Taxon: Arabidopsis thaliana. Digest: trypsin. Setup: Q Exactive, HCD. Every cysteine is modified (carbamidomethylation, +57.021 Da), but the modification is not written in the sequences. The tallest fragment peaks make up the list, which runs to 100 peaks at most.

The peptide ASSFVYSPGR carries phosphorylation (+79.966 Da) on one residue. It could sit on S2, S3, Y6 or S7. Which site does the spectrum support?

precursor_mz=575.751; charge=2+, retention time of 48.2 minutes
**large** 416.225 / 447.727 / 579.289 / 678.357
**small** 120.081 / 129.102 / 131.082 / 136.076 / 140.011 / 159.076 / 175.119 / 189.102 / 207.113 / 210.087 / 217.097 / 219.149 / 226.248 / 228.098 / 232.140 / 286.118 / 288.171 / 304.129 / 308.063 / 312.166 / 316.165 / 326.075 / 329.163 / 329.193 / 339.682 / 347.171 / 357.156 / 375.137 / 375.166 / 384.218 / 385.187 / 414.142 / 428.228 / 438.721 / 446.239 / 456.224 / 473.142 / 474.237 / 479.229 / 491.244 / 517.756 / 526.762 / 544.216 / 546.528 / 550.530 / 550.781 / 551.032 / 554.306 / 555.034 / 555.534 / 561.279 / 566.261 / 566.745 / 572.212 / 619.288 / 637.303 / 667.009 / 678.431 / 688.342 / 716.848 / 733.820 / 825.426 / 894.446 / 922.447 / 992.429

Agreement with b2+ at 159.076 and y8+ at 992.429 is found for S3 but not for S2. Compatible with y5+ at 579.289, y6+ at 678.357 and y7+ at 825.426: S3. Not compatible: Y6. Ion evidence (y4+ at 416.225, y5+ at 579.289 and y6+ at 678.357) fits S3, not S7. Site assignment: S3 (ASS[+79.9663]FVYSPGR).

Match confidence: 99%
Labelled peaks:
579.289	y5+
447.727	y8-H3PO4++
678.357	y6+
416.225	y4+
329.193	y3+
375.166	b4-H3PO4+
825.426	y7+
120.081	F immonium
894.446	y8-H3PO4+
159.076	b2+
491.244	y9-H3PO4++
544.216	a5+
326.075	b3+
175.119	y1+
131.082	a2+
474.237	b5-H3PO4+
339.682	y6++
572.212	b5+
566.745	prec-H2O++
228.098	b3-H3PO4+
312.166	y3-NH3+
561.279	y5-H2O+
526.762	prec-H3PO4++
136.076	Y immonium
308.063	b3-H2O+
992.429	y8+
637.303	b6-H3PO4+
414.142	int. S[+79.9663]FV
232.140	y2+
473.142	b4+